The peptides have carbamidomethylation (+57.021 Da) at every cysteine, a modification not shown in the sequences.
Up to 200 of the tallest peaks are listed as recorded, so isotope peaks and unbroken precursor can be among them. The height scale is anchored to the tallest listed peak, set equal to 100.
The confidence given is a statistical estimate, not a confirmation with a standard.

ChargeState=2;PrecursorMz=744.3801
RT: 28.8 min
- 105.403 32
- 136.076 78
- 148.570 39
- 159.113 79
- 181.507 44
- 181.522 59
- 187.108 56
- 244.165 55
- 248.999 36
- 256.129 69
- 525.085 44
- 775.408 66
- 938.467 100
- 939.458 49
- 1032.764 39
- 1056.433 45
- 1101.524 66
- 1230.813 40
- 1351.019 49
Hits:
1. SVSLYYTGEKGQR (prob. 90%)
Molecular formula: C65H102N18O22
Precursor error: +2.7 ppm
Bond coverage: 4 of 12
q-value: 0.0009
Organism: Mus musculus
Order not fixed by the main ion series: S1-V2, S3-L4, T7-R13
Fragment annotation: 938.467 y8, 159.113 a2, 136.076 Y immonium, 256.129 b3-H2O, 775.408 y7, 1101.524 y9, 187.108 b2

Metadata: Source organism: Mus musculus. Proteolysis: trypsin. The peptides were measured on Q Exactive.